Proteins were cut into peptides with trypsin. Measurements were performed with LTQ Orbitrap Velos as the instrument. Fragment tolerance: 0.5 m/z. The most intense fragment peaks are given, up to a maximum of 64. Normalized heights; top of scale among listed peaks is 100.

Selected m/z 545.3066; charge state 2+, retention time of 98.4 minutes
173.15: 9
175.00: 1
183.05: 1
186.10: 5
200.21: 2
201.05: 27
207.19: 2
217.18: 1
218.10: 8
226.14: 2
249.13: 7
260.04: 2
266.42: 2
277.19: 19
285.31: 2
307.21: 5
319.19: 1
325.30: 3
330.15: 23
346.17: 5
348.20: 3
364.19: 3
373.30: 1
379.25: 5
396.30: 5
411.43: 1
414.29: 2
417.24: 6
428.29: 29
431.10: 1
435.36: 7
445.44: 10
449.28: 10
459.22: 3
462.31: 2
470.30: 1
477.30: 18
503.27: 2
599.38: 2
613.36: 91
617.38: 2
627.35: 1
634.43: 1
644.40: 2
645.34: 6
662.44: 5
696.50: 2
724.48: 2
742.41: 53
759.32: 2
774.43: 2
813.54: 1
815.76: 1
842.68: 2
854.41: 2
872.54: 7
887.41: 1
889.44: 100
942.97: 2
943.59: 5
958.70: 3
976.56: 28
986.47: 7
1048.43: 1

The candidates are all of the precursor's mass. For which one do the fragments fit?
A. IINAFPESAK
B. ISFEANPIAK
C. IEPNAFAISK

Candidate B, ISFEANPIAK. Totals of matched b and y ions: 5 for A, 15 for B and 2 for C.

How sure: near certain, 99%
Explained peaks:
m/z 173.15: a2
m/z 201.05: b2
m/z 218.10: y2
m/z 307.21: y6^2
m/z 330.15: b3-H2O
m/z 348.20: b3
m/z 428.29: y4
m/z 445.44: y8^2
m/z 449.28: a4
m/z 459.22: b4-H2O
m/z 477.30: b4
m/z 613.36: y6
m/z 644.40: b6-H2O
m/z 645.34: b6-NH3
m/z 662.44: b6
m/z 742.41: y7
m/z 759.32: b7
m/z 889.44: y8
m/z 943.59: b9
m/z 976.56: y9